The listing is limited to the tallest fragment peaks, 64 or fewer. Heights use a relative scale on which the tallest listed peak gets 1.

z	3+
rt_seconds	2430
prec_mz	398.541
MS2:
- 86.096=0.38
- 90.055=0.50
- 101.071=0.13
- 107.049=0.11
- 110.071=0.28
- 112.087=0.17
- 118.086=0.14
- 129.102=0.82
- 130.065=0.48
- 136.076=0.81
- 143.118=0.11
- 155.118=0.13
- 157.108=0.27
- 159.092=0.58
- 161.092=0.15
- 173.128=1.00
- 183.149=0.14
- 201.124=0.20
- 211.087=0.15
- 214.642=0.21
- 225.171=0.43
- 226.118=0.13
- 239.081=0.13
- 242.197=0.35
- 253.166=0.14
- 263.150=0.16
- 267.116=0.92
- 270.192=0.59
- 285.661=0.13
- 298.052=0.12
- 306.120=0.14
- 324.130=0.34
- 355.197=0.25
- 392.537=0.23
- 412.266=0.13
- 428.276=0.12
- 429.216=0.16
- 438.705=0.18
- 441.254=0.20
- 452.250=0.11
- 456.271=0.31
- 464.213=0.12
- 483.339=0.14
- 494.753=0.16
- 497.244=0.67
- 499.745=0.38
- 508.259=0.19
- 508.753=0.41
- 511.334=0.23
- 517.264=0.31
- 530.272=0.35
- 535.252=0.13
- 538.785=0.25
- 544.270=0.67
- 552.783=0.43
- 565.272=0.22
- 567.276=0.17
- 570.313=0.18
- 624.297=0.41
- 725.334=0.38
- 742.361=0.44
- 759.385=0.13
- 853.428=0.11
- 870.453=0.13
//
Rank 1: RLWNGDKYAA
Confidence: 0.99
Modified residues: none
Chemical formula: C54H80N16O15
Bond coverage: 8 of 9
Species: Homo sapiens
Fragment annotation: 136.076 Imm-Y; 544.270 b9-NH3++; 270.192 b2+; 159.092 Imm-W; 90.055 y1+; 742.361 b6+; 552.783 b9++; 624.297 y6+; 508.753 b8-NH3++; 725.334 b6-NH3+; 86.096 Imm-L/I; 242.197 a2+; 517.264 b8++; 456.271 b3+; 392.537 prec-H2O+++; 508.259 b8-H2O++; 570.313 b4+; 112.087 Imm-R-NH3; 567.276 y5+; 161.092 y2+; 253.166 b2-NH3+; 870.453 b7+; 285.661 b4++; 464.213 GDKY internal; 428.276 a3+; 452.250 y4+; 853.428 b7-NH3+

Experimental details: The specimen is from Homo sapiens. Conditions of this sample: run type: fraction series; strain: SK-N-MC expressing HLA-A*02:01; material: cells; health: Ewing sarcoma; treatment: interferon gamma; dose: 100 IU/mL; time: 24 h; extract: HLA class I peptides (bb7.2 immunoprecipitation); fraction: 6. Digestion enzyme: none used. Recorded with HCD fragmentation (instrument: Orbitrap Fusion).